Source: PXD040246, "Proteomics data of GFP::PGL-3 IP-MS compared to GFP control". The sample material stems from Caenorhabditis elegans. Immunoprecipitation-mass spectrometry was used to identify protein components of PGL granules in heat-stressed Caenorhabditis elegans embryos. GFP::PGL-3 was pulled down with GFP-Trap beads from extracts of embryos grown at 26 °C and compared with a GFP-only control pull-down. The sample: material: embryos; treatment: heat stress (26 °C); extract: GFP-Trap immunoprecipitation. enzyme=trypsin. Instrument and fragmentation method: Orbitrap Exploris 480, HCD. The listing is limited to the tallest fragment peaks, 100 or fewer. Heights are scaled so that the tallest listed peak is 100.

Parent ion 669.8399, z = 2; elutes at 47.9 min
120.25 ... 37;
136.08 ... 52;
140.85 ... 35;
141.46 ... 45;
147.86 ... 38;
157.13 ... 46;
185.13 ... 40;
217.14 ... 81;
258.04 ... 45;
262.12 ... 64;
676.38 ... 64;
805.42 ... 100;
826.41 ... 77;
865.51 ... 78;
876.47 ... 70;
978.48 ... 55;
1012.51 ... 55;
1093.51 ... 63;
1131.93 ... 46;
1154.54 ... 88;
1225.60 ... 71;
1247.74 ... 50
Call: IADYAEMGSLLR
Confidence: 90%
Formula: C58H95N15O19S; Intensity explained: 41%; Bonds covered: 5 of 11; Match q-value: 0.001; Protein: Bis(5'-nucleosyl)-tetraphosphatase [asymmetrical] (ndx-4, Q9U2M7); Protein's organism: Caenorhabditis elegans; Measured neutral mass: 1337.665 Da
Peak annotations: 136.08 = immonium Y | 157.13 = a2 | 185.13 = b2 | 676.38 = y6 | 805.42 = y7 | 876.47 = y8 | 1154.54 = y10 | 1225.60 = y11